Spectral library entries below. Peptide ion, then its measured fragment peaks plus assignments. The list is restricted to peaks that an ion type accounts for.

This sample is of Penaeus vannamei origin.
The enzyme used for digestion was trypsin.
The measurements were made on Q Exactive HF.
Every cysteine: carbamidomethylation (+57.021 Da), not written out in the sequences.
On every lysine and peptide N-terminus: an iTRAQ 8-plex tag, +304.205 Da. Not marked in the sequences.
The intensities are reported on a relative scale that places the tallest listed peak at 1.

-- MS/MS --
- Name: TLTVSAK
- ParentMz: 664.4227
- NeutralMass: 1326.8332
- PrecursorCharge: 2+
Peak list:
(305.210,0.51) <whole tag>
(406.257,0.70) <b1>
(451.315,1.00) <y1>
(519.342,0.47) <b2>
(522.352,0.33) <y2>
(602.382,0.40) <b3-H2O>
(609.385,0.68) <y3>
(620.392,0.51) <b3>
(655.418,0.48) <parent-H2O^2>
(701.450,0.28) <b4-H2O>
(708.452,0.28) <y4>
(719.456,0.32) <b4>
(809.500,0.36) <y5>
(877.522,0.19) <b6>
(922.590,0.35) <y6>
Est. probability: 99%

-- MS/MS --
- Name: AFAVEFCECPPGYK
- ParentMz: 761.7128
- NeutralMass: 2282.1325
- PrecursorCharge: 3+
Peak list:
(102.055,0.16) <Imm-E>
(133.043,0.39) <Imm-C(cam)>
(136.075,0.47) <Imm-Y>
(376.244,0.27) <b1>
(384.727,0.37) <y4^2>
(433.254,1.00) <y5^2>
(451.313,0.74) <y1>
(523.312,0.18) <b2>
(594.348,0.35) <b3>
(671.403,0.22) <y3>
(693.418,0.37) <b4>
(768.449,0.43) <y4>
(822.463,0.56) <b5>
(865.505,0.59) <y5>
(969.534,0.22) <b6>
Est. probability: 99%

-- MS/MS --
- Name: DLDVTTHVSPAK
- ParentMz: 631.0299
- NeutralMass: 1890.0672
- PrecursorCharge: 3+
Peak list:
(110.071,1.00) <Imm-H>
(420.238,0.13) <b1>
(451.314,0.43) <y1>
(543.787,0.16) <b7^2>
(619.407,0.26) <y3>
(648.347,0.23) <b3>
(706.438,0.36) <y4>
(747.425,0.12) <b4>
(805.509,0.11) <y5>
(931.502,0.19) <b6-H2O>
(949.511,0.17) <b6>
Est. probability: 99%

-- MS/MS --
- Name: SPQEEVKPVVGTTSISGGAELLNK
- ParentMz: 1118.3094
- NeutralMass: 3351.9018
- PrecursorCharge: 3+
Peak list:
(305.210,0.27) <whole tag>
(392.243,1.00) <b1>
(451.318,0.30) <y1>
(565.365,0.27) <y2>
(678.445,0.18) <y3>
(703.906,0.46) <b7^2>
(746.397,0.08) <b4>
(791.533,0.13) <y4>
(801.970,0.18) <b9^2>
(851.501,0.18) <b10^2>
(875.440,0.18) <b5>
(921.530,0.08) <b12-H2O^2>
(974.510,0.20) <b6>
(1015.578,0.19) <b14-H2O^2>
(1105.653,0.15) <y8>
(1112.633,0.10) <parent-NH3^3>
(1192.682,0.24) <y9>
(1406.803,0.13) <b7>
(1481.334,0.11) <y23^2>
(1651.916,0.11) <y14>
(1947.116,0.10) <y17>
Est. probability: 99%

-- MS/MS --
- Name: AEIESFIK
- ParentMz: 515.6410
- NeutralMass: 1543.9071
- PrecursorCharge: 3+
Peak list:
(102.055,0.15) <Imm-E>
(305.208,0.23) <whole tag>
(376.243,0.18) <b1>
(451.313,1.00) <y1>
(505.286,0.47) <b2>
(564.398,0.34) <y2>
(618.371,0.23) <b3>
(747.413,0.13) <b4>
(816.436,0.21) <b5-H2O>
(834.446,0.11) <b5>
Est. probability: 99%